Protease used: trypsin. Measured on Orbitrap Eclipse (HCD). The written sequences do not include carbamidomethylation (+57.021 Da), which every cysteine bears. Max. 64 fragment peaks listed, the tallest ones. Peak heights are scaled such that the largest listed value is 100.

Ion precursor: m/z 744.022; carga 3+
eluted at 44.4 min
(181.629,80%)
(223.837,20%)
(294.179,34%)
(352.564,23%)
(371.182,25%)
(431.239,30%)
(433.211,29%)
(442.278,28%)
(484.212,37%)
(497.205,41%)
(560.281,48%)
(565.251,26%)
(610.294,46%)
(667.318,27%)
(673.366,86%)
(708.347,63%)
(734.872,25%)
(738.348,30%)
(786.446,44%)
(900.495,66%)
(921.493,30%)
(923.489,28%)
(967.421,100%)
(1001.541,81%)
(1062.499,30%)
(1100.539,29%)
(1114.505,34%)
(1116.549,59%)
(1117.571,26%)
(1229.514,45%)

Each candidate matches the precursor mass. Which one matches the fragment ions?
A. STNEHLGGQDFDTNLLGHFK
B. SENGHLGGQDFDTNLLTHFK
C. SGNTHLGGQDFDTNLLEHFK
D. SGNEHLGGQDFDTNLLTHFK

Candidate C. Match counts for b and y ions: 2 for A, 2 for B, 15 for C and 2 for D.

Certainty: very high
Annotation: {"967.42": "b10", "673.37": "y5", "1001.54": "y8", "900.50": "y7", "1116.55": "y9", "560.28": "y4", "610.29": "b6", "1229.51": "b12", "786.45": "y6", "497.21": "b5", "484.21": "b10^2", "294.18": "y2", "1114.51": "b11", "431.24": "y3", "738.35": "precursor-NH3^3", "667.32": "b7"}